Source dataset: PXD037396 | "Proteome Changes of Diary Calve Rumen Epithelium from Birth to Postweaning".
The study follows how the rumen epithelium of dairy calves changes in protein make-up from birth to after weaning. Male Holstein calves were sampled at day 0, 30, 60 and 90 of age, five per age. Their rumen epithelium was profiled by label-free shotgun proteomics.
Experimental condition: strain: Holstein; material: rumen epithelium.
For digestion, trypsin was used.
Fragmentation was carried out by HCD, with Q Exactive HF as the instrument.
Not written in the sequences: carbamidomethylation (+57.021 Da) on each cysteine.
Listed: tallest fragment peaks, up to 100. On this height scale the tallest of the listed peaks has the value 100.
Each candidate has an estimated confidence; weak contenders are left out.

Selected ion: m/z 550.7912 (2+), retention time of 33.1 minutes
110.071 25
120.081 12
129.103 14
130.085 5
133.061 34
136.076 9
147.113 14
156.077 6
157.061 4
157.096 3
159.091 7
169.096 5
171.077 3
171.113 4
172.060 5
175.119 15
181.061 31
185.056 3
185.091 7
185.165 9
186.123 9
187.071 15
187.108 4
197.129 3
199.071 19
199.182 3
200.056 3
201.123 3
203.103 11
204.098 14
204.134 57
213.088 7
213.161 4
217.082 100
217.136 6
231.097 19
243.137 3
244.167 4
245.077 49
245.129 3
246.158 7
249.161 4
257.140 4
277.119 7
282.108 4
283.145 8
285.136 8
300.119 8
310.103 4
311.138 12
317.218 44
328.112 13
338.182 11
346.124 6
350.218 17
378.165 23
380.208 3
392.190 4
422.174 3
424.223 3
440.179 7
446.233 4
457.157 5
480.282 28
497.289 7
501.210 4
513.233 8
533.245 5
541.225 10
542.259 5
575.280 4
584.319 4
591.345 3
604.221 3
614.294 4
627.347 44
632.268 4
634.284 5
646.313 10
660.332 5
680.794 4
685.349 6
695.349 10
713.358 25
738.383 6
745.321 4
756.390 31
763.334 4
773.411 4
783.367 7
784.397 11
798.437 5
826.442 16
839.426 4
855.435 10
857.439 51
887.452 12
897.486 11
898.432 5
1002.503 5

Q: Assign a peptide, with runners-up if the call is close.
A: VLHFSEIAAN [firm, 99%]

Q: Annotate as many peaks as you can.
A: 110.071 -> immonium H, 120.081 -> immonium F, 133.061 -> y1, 185.165 -> a2, 187.071 -> y2-17, 204.098 -> y2, 213.161 -> b2, 350.218 -> b3, 497.289 -> b4, 584.319 -> b5, 695.349 -> b6-18, 713.358 -> b6, 826.442 -> b7, 897.486 -> b8

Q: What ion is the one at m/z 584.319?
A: The identity of the m/z 584.319 peak is b5: the first 5 residues (VLHFS), charge 1+.

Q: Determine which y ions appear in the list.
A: y1 and y2.

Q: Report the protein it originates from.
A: LOC511106 protein (LOC511106, A8E4Q3), residues 56 to 65 (shared; other genes: 1).

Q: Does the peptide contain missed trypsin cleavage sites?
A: No missed sites.